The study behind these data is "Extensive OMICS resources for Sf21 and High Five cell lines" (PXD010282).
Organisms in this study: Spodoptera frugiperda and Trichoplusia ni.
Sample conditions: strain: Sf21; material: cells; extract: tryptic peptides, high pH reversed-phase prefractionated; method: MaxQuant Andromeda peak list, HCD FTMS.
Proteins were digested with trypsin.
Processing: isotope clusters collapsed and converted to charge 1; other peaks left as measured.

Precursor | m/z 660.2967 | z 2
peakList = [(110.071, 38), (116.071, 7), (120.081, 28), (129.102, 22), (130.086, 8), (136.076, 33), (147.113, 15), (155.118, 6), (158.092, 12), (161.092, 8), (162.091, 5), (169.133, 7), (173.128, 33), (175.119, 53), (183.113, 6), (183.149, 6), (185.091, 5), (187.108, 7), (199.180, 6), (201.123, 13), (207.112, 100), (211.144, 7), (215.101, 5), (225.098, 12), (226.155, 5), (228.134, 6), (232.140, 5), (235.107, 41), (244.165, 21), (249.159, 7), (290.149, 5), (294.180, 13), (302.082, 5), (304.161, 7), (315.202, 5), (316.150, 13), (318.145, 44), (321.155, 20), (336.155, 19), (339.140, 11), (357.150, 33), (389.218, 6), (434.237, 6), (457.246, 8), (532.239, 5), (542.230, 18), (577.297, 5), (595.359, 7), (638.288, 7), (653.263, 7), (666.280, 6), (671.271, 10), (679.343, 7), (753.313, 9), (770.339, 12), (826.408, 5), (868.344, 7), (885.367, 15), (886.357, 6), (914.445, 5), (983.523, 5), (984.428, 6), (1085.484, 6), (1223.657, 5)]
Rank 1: SFTVDVEGQHSN [99%]
PTMs: none
Formula: C55H82N16O22
Monoisotopic mass: 1318.5790 Da
Mass error: -0.1 ppm
Explained intensity: 57%
Measured neutral mass: 1318.579 Da
Residues the ladder does not order: S1-F2, G8-Q9, H10-N12
Labelled peaks:
H immonium: 110.07
F immonium: 120.08
internal-TV-CO: 173.13
internal-TV-H2O: 183.11
internal-VD-CO: 187.11
internal-TV: 201.12
a2: 207.11
internal-VD: 215.10
internal-HS: 225.10
b2: 235.11
internal-TVD: 316.15
b3-H2O: 318.15
b3: 336.16
y3-H2O: 339.14
y3: 357.15
b5-H2O: 532.24
y5: 542.23
y6-H2O: 653.26
y6: 671.27
y7-NH3: 753.31
y7: 770.34
y8-NH3: 868.34
y8: 885.37
y9: 984.43
y10: 1085.48